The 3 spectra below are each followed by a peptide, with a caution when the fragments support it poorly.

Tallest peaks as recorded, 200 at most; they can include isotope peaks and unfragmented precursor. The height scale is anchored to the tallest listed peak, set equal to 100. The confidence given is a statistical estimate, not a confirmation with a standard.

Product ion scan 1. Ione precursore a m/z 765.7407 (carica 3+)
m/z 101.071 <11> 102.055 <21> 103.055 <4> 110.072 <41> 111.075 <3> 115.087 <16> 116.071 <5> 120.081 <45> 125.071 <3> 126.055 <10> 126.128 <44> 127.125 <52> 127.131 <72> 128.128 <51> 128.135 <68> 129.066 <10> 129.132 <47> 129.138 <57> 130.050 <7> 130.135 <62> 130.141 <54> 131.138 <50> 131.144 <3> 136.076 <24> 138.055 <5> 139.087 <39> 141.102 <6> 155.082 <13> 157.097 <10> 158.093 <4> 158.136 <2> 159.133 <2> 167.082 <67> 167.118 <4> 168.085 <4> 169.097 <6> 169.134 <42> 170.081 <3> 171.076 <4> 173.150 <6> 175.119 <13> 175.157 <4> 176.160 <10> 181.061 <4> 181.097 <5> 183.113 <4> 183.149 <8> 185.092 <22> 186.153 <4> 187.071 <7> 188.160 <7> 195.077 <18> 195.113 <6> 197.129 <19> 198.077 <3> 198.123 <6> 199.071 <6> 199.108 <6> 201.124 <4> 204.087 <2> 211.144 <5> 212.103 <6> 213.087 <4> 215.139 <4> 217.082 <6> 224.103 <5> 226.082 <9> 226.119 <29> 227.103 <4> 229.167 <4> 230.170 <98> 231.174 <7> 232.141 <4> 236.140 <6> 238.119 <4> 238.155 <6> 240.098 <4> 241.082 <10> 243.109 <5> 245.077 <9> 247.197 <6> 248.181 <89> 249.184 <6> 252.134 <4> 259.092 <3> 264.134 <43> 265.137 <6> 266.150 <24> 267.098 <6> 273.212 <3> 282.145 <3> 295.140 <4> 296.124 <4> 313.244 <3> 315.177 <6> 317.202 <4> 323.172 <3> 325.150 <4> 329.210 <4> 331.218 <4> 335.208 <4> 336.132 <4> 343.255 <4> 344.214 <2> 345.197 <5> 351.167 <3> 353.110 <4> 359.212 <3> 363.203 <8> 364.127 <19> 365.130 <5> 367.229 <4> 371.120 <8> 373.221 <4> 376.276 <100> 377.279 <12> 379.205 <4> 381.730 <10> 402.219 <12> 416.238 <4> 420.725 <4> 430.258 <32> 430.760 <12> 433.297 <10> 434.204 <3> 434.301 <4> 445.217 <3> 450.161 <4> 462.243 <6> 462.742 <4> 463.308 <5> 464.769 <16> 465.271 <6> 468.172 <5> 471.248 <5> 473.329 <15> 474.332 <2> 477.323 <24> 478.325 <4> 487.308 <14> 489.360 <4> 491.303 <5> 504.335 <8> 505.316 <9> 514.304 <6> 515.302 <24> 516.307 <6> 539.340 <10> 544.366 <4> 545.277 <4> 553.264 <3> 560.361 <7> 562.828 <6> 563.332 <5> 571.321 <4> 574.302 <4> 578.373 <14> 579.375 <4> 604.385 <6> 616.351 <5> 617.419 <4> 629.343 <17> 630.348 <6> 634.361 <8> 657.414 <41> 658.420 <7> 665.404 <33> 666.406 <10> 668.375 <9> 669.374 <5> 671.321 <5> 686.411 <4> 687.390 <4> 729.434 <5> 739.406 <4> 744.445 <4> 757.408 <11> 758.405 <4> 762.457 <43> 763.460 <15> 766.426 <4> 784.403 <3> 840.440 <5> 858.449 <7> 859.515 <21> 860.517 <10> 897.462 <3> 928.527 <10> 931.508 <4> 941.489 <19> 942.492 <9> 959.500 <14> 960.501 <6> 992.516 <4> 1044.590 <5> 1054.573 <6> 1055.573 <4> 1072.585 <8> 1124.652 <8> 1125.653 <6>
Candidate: (+229.16)-DGLNQTTIPVS(+79.97)PPSTTK(+229.16) isolated at M+1 [very high, 99%]
Bond coverage: 14 of 16
Protein match: La-related protein 4 (LARP4, Q71RC2)
Protein positions: 573-589
Marked peaks: {"101.071": "imm Q", "126.128": "tag reporter", "127.125": "tag reporter", "127.131": "tag reporter", "128.128": "tag reporter", "128.135": "tag reporter", "129.132": "tag reporter", "129.138": "tag reporter", "130.135": "tag reporter", "130.141": "tag reporter", "131.138": "tag reporter", "131.144": "tag reporter", "230.170": "cleaved tag", "231.174": "cleaved tag iso1", "264.134": "int. PPS-H2O", "265.137": "int. PPS-H2O iso1", "282.145": "int. PPS", "317.202": "a1", "345.197": "b1", "364.127": "int. PVS(+79.97)", "365.130": "int. PVS(+79.97) iso1", "373.221": "y5-NH3(2+)", "376.276": "y1", "377.279": "y1 iso1", "381.730": "y5(2+)", "402.219": "b2", "430.258": "y6(2+)", "430.760": "y6(2+) iso1", "464.769": "y7-H3PO4(2+)", "465.271": "y7-H3PO4(2+) iso1", "477.323": "y2", "478.325": "y2 iso1", "487.308": "a3", "514.304": "y8-H3PO4(2+)", "515.302": "b3", "516.307": "b3 iso1", "560.361": "y3-H2O", "562.828": "y9-H3PO4(2+)", "563.332": "y9-H3PO4(2+) iso1", "578.373": "y3", "579.375": "y3 iso1", "629.343": "b4", "630.348": "b4 iso1", "665.404": "y4", "666.406": "y4 iso1", "744.445": "y5-H2O", "757.408": "b5", "758.405": "b5 iso1", "762.457": "y5", "763.460": "y5 iso1", "840.440": "b6-H2O", "858.449": "b6", "859.515": "y6", "860.517": "y6 iso1", "928.527": "y7-H3PO4", "931.508": "a7", "941.489": "b7-H2O", "942.492": "b7-H2O iso1", "959.500": "b7", "960.501": "b7 iso1", "1044.590": "a8", "1054.573": "b8-H2O", "1055.573": "b8-H2O iso1", "1072.585": "b8", "1124.652": "y9-H3PO4", "1125.653": "y9-H3PO4 iso1"}

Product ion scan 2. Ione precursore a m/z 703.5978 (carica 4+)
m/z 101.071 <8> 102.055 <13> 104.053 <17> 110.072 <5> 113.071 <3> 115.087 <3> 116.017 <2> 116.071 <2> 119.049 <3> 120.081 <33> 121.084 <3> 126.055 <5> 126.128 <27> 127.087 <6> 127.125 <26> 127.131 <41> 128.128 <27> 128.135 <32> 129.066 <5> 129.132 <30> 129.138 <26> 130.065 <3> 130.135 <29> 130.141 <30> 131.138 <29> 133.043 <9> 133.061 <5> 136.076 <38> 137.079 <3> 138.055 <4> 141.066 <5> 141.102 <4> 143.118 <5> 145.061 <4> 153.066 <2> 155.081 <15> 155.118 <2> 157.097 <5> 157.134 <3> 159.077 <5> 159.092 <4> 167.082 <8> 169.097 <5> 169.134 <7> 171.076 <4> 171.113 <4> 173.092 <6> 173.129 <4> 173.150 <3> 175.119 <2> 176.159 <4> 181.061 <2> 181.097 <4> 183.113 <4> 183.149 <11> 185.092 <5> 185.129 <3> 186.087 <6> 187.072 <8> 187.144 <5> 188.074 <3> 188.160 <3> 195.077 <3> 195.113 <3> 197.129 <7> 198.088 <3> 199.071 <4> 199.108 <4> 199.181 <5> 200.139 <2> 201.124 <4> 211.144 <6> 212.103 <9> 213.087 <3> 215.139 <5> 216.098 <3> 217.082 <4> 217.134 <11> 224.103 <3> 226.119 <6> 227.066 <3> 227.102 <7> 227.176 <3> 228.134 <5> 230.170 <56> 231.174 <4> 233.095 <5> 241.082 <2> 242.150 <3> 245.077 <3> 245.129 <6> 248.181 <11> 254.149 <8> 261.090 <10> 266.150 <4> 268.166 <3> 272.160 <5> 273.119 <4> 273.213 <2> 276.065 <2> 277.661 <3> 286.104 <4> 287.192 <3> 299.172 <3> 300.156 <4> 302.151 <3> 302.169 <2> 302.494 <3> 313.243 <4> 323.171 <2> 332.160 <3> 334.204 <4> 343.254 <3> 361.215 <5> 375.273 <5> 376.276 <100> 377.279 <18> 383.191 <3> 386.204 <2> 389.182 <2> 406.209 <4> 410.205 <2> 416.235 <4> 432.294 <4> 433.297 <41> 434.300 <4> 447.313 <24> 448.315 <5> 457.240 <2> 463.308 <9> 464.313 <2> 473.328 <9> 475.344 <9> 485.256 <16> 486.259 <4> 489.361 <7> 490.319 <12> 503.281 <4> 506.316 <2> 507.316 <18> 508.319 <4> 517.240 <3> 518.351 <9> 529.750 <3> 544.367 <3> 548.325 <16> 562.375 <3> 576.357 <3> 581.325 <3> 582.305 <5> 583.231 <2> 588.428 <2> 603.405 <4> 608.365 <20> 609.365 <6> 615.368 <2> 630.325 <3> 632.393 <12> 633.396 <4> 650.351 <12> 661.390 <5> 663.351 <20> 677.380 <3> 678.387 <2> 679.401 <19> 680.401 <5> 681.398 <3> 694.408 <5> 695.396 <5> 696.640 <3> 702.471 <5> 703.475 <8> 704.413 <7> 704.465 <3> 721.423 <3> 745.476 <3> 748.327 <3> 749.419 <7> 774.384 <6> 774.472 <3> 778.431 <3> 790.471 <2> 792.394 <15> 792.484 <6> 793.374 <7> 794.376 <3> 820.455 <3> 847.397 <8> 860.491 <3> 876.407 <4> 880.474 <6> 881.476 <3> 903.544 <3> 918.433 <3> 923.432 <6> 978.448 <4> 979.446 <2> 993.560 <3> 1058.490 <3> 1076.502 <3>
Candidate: not identified

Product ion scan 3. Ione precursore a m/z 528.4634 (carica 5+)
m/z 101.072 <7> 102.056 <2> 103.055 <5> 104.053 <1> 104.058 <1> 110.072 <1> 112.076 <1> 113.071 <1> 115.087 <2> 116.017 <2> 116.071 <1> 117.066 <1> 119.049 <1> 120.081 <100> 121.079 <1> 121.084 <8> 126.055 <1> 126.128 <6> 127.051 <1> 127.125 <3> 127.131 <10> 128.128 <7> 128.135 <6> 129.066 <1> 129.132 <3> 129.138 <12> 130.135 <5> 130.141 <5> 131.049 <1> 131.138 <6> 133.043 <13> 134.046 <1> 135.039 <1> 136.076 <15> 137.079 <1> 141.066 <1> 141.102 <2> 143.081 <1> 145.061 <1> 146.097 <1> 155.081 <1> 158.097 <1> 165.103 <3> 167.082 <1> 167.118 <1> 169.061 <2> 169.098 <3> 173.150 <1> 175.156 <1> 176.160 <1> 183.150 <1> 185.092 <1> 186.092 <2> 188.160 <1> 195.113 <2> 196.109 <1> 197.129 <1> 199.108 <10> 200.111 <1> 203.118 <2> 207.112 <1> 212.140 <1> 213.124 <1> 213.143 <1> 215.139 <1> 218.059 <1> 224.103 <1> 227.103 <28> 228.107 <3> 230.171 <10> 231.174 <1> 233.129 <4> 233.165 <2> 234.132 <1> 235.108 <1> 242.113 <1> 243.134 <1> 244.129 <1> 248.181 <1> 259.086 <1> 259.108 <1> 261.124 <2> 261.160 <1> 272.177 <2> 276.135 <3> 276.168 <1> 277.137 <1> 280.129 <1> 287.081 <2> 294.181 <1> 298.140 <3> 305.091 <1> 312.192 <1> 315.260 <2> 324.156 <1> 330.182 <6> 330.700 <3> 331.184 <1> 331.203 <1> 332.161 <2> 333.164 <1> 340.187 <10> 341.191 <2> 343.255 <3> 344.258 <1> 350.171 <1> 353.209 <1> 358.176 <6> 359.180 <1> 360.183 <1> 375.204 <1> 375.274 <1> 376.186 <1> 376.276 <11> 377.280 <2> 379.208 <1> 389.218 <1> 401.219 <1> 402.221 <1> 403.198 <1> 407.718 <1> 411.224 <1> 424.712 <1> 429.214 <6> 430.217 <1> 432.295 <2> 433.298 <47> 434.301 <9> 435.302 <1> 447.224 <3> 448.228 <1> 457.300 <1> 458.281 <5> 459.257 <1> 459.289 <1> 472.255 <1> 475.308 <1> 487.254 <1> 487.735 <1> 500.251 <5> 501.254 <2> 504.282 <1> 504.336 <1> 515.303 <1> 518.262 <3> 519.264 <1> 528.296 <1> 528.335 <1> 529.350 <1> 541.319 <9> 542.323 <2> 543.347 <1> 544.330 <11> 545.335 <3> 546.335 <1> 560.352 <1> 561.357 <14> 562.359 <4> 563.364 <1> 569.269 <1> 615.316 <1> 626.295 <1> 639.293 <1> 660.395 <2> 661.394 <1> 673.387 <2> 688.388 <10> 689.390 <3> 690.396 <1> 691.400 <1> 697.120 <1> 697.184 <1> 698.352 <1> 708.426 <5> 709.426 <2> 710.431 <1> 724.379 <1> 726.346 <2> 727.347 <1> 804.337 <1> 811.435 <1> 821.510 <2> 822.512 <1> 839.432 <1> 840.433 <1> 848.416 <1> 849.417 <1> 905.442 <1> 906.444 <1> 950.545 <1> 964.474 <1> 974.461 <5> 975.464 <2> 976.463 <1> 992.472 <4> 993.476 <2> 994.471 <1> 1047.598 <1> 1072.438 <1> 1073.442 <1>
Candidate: none found

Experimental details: Organism(s): Homo sapiens. Instrument = Q Exactive.